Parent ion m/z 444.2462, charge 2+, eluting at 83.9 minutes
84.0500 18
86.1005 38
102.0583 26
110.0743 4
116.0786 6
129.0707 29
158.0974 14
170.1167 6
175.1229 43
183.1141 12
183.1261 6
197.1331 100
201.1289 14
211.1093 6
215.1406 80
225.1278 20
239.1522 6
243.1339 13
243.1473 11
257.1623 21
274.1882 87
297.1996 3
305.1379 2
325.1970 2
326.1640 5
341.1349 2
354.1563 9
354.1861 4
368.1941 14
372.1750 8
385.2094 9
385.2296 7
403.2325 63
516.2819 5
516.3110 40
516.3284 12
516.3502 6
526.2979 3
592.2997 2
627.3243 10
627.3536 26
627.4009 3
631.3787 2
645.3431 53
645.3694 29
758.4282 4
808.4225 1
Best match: EIEIEVR
Certainty: confident, 98%
Theoretical neutral mass: 886.4760 Da
Matched intensity: 44%
Cleavages seen: 5 of 6
Source protein: ATP-dependent protease ATPase subunit HslU (hslU, O25254)
Taxon: Helicobacter pylori
Neutral mass: 886.478 Da
Identified fragments: 215.14 = a2; 225.13 = b2-H2O; 243.13 = b2; 257.16 = y2-NH3; 274.19 = y2; 372.18 = b3; 403.23 = y3; 516.31 = y4; 627.35 = y5-H2O; 645.37 = y5; 758.43 = y6

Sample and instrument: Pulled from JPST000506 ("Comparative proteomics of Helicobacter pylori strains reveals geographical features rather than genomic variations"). The study profiles the whole proteomes of 7 Helicobacter pylori strains by LC-MS/MS. It searches the data against a non-redundant tryptic peptide database built from 52 sequenced H. pylori genomes, so that strains without a sequenced genome can also be analysed. Strains are clustered by proteome profile and compared with genome-based clustering, and phosphorylation sites are identified. Recorded for this sample: organism: Helicobacter pylori. Digestion protease: trypsin.